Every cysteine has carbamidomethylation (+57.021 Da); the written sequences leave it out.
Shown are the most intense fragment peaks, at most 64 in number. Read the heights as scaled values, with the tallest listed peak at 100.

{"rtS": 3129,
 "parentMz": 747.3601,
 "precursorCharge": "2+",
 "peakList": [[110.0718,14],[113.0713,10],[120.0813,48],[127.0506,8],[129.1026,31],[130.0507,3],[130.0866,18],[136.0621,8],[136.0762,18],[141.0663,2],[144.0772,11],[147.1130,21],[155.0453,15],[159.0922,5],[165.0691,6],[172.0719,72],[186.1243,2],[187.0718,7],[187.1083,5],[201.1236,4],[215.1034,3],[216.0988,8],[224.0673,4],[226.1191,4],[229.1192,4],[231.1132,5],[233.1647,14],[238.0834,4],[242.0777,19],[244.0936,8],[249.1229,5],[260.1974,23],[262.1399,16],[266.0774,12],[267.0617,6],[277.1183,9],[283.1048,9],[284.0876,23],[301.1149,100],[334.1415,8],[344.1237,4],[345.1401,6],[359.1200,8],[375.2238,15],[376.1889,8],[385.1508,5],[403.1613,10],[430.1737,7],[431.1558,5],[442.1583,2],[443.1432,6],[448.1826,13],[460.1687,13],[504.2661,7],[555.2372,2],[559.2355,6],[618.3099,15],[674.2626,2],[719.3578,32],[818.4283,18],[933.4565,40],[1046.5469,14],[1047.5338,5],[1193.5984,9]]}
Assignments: y1 +K = 147.1130, y2 +L = 260.1974, y3 +D = 375.2238, y4 +E = 504.2661, y5 +N = 618.3099, y6 +T = 719.3578, y7 +V = 818.4283, y8 +D = 933.4565, y9 +I = 1046.5469, y10 +F = 1193.5984, b2 +NG = 172.0719, b3 +E = 301.1149, b4 +F = 448.1826, y1-H2O = 129.1026, y1-NH3 = 130.0866, b2-NH3 = 155.0453, b3-H2O = 283.1048, b3-NH3 = 284.0876, b4-H2O = 430.1737, b4-NH3 = 431.1558, a2 = 144.0772, int. GE = 187.0718, int. DV-CO = 187.1083, int. VT = 201.1236, int. DV = 215.1034, int. TN = 216.0988, int. ID = 229.1192, int. NE = 244.0936, int. EF-CO = 249.1229, int. EF = 277.1183, int. GEF = 334.1415, int. TNE = 345.1401, int. NED = 359.1200, int. FID = 376.1889, int. TNED = 460.1687, imm. F = 120.0813
Proposed peptide: NGEFIDVTNEDLK, secure
Mods: none; Molecular formula: C64H100N16O25; Calculated mass: 1492.7046 Da; Precursor mass error: +0.7 ppm; Share of listed intensity explained: 76%; Measured neutral mass: 1492.706 Da; Residues whose order the peaks leave open: N1-G2

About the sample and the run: Experimental condition: organism: Bacillus sp. Proteolysis was carried out with trypsin.